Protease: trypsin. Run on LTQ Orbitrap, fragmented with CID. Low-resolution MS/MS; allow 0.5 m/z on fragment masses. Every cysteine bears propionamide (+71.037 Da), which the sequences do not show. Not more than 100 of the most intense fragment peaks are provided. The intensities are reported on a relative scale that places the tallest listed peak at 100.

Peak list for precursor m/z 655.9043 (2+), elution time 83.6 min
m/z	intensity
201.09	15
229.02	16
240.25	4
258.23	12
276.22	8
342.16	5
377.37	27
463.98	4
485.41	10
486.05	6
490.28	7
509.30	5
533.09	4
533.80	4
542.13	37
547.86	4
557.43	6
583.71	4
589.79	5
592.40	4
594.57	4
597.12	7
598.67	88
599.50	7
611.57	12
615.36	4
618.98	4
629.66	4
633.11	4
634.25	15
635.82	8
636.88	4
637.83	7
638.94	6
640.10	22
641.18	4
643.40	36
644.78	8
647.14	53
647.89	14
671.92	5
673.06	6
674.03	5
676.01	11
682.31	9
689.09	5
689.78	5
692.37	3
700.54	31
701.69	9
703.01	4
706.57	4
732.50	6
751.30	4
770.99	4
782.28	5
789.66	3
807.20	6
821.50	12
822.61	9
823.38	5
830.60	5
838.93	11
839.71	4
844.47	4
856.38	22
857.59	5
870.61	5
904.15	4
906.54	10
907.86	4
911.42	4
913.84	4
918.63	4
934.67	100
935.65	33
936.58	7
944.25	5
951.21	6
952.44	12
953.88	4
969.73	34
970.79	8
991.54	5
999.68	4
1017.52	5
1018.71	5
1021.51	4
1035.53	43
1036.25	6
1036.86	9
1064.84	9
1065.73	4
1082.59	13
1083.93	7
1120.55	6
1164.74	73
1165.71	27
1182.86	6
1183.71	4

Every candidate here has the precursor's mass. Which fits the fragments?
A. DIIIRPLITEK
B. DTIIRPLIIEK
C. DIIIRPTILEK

Candidate A.

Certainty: 0.99
Fragment ions: 934.67: b8+, 598.67: y10++, 1164.74: b10+, 647.14: prec-H2O++, 1035.53: b9+, 542.13: y9++, 969.73: y8+, 935.65: b8+ isotope, 700.54: y6+, 1165.71: b10+ isotope, 377.37: y3+, 856.38: y7+, 229.02: b2+, 201.09: a2+, 1082.59: y9+, 258.23: y2-H2O+, 611.57: b5+, 821.50: b7+, 485.41: y8++, 1064.84: y9-H2O+, 701.69: y6+ isotope, 970.79: y8+ isotope, 276.22: y2+, 490.28: y4+, 342.16: b3+